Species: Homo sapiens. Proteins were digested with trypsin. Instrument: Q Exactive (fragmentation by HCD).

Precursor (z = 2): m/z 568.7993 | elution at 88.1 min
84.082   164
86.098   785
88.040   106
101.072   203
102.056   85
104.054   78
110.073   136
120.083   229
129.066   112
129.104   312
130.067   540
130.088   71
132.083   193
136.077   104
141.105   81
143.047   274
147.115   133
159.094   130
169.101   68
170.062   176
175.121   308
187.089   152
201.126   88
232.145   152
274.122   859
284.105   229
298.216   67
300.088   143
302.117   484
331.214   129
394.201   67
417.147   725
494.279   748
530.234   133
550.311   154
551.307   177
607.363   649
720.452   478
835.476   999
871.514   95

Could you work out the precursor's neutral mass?
It comes to 1135.584 Da, via (m/z − 1.00728) × 2.

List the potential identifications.
DWDLIYVGR
Confidence: 99%

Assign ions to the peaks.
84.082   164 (n/a)
86.098   785 (L/I immonium)
88.040   106 (a1)
101.072   203 (n/a)
102.056   85 (n/a)
104.054   78 (n/a)
110.073   136 (n/a)
120.083   229 (n/a)
129.066   112 (n/a)
129.104   312 (n/a)
130.067   540 (n/a)
130.088   71 (n/a)
132.083   193 (n/a)
136.077   104 (Y immonium)
141.105   81 (n/a)
143.047   274 (n/a)
147.115   133 (n/a)
159.094   130 (W immonium)
169.101   68 (n/a)
170.062   176 (n/a)
175.121   308 (y1)
187.089   152 (n/a)
201.126   88 (n/a)
232.145   152 (y2)
274.122   859 (a2)
284.105   229 (b2-H2O)
298.216   67 (n/a)
300.088   143 (n/a)
302.117   484 (b2)
331.214   129 (y3)
394.201   67 (n/a)
417.147   725 (b3)
494.279   748 (y4)
530.234   133 (b4)
550.311   154 (n/a)
551.307   177 (n/a)
607.363   649 (y5)
720.452   478 (y6)
835.476   999 (y7)
871.514   95 (n/a)

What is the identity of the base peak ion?
For m/z 835.476, the assignment is y7: the last 7 residues (DLIYVGR), charge 1+.

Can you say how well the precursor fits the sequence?
Error in ppm: +15.7 (calculated m/z 568.7904).

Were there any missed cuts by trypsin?
None present.